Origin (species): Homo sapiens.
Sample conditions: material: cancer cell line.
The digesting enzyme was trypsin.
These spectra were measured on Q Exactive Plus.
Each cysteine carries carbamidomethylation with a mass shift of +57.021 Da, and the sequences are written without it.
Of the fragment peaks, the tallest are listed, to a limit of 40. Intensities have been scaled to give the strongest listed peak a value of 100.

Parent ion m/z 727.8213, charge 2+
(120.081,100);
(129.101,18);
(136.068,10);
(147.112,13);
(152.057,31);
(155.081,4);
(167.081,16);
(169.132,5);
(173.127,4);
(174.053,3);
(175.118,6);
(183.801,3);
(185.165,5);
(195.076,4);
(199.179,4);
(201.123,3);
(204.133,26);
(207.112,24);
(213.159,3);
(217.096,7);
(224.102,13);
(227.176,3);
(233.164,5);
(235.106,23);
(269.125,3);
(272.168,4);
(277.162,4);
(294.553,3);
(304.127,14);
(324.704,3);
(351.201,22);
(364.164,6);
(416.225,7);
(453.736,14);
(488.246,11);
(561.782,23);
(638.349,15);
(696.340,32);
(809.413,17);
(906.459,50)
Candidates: {"FSFS(ph)PGNSSLFGK": "99%"}
Modifications: phosphorylation on S4
Molecular formula: C64H92N15O22P
Precursor mass error: +0.1 ppm
Explained intensity: 68%
Neutral mass: 1453.628 Da
Labelled peaks:
120.08,imm(F)
906.46,y9
204.13,y2
207.11,a2
561.78,y11-H3PO4 2+
235.11,b2
351.20,y3
129.10,y1-H2O
809.41,y8
638.35,y6
453.74,y9 2+
147.11,y1
488.25,y10-H3PO4 2+
217.10,b2-H2O
364.16,b3-H2O
155.08,internal PG
173.13,internal SL-CO
269.13,internal PGN
201.12,internal SL